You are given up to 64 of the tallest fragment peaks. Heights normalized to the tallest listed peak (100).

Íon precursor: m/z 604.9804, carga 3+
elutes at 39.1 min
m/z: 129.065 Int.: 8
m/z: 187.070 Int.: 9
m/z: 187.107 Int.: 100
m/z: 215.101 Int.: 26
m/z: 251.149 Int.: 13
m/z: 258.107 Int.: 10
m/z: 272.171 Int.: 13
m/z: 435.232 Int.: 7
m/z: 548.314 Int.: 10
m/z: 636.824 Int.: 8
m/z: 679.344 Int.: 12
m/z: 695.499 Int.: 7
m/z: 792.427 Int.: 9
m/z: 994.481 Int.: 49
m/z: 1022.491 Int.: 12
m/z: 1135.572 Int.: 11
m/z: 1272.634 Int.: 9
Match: AGEAVIHLSEGSNLYPR
Reliability: 99%
Not ruled out: none close
Formula: C79H125N23O26
Monoisotopic mass: 1811.9166 Da
Precursor error: +1.5 ppm
Matched intensity: 28%
Bonds covered: 8 of 16
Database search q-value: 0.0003
From protein: Chitin synthase 2 (CHS2, P14180)
Position in protein: 104-120
Protein's organism: Saccharomyces cerevisiae
Neutral mass: 1811.919 Da
Order taken from the database: A1-G2, A4-I6, S9-N13, P16-R17
Ions assigned:
272.17 y2
1022.49 y9
1135.57 y10
548.31 y4
258.11 b3
1272.63 y11
129.07 b2
636.82 y11(2+)
435.23 y3

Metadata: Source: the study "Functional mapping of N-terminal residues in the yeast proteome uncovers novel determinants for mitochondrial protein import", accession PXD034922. The analysed material came from Saccharomyces cerevisiae. Sample details: strain: BY4741; material: cells; genotype: MAK3-protein A tagged; treatment: bait Mak3p (NatC); extract: IgG affinity purification of translating ribosomes (sel-TRAP). Protein cleavage by trypsin. Measured on Q Exactive (HCD).